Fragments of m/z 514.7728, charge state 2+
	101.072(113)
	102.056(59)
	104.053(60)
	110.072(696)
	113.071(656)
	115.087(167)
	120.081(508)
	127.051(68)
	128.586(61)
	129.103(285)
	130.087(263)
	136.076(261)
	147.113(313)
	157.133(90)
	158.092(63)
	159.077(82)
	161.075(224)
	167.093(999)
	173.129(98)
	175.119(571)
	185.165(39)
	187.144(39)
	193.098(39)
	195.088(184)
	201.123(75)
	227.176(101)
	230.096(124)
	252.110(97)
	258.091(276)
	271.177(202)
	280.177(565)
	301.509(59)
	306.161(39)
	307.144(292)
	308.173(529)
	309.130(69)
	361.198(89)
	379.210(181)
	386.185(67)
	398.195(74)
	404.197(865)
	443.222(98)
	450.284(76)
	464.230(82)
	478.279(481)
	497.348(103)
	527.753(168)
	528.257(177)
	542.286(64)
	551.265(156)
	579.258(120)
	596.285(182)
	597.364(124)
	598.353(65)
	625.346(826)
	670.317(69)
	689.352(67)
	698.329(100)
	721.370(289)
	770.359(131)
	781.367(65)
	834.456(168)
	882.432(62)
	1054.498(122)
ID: H(+57.02)IAVFPC(+57.02)K [80%]; alternatively (+57.02)-HIAVFPC(+57.02)K [10%]
Marked peaks, taking the likeliest candidate:
167.093	a1
404.197	y3
625.346	b5
110.072	imm H
280.177	a2
308.173	b2
120.081	imm F
478.279	b4
147.113	y1
307.144	y2
721.370	y6
129.103	y1-H2O
258.091	internal-PC(+57.02)
130.087	y1-NH3
379.210	b3
834.456	y7
551.265	y4
230.096	internal-PC(+57.02)-CO
361.198	b3-H2O
450.284	a4
386.185	y3-H2O
882.432	b7

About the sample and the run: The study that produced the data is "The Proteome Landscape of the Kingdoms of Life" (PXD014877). The sample: organism: Gallus gallus; fraction: high-pH fraction 7. The proteins had been digested by trypsin. The mass spectrometer used was Q Exactive, with HCD as the fragmentation method.